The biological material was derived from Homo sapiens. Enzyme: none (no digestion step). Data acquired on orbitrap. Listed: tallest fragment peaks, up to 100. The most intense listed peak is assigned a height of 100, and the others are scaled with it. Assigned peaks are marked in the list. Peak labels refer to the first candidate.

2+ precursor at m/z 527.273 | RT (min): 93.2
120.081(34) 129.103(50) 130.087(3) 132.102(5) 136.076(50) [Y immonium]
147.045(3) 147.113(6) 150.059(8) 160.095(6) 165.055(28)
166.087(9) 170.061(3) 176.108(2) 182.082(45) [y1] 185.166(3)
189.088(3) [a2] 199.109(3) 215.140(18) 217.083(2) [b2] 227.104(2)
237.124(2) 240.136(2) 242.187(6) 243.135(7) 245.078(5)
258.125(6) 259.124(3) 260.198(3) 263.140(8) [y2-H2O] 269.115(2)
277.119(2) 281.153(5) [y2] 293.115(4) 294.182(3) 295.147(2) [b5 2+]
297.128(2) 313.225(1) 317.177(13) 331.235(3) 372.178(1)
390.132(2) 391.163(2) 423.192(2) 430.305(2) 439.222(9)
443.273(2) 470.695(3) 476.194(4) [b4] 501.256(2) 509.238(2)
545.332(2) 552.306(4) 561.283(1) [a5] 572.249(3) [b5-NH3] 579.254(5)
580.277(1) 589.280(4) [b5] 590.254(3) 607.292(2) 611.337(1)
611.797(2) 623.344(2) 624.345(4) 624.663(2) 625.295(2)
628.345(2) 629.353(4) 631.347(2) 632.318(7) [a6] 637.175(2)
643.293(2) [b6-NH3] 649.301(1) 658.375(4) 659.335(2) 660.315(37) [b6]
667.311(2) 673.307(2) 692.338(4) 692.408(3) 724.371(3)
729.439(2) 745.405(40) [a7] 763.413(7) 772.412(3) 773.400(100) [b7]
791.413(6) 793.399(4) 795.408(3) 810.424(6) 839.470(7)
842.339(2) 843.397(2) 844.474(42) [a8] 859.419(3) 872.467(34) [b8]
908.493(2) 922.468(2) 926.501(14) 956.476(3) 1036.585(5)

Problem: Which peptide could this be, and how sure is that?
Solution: DTCRLALVY, 0.99

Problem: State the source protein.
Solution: Protein unc-13 homolog D (UNC13D, Q70J99), residues 665 to 673.